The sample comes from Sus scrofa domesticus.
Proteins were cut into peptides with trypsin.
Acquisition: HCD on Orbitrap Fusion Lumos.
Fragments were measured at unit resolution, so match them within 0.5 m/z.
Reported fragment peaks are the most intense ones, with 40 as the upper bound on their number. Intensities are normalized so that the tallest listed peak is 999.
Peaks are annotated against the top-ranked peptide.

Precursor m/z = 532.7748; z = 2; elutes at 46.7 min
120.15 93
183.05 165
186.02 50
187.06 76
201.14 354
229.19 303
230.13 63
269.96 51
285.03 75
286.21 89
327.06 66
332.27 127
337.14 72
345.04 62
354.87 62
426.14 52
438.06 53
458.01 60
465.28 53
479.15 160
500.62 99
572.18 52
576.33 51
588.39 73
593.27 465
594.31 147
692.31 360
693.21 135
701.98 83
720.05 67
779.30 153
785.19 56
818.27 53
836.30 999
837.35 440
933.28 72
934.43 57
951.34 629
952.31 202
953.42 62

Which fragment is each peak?
immonium F at 120.15, a2 at 201.14, b2 at 229.19, b3 at 286.21, y2 at 332.27, a4 at 345.04, y3 at 479.15, y4-NH3 at 576.33, y4 at 593.27, y4 isotope at 594.31, y5 at 692.31, y5 isotope at 693.21, y6 at 779.30, y7-H2O at 818.27, y7 at 836.30, y7 isotope at 837.35, y8-H2O at 933.28, y8 at 951.34, y8 isotope at 952.31

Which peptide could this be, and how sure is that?
LDGSVNFFR[Label:13C(6)15N(4)] (secure)

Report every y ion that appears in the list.
y2, y3, y4, y5, y6, y7 and y8.

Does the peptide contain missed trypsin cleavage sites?
None were missed.

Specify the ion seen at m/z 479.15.
The ion y3 accounts for m/z 479.15: the last 3 residues (FFR), charge 1+.

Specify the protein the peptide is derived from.
Angiopoietin like 2 (ANGPTL2, A0A8D1E6F6), residues 323 to 331 (not unique: other genes encoding it, 1).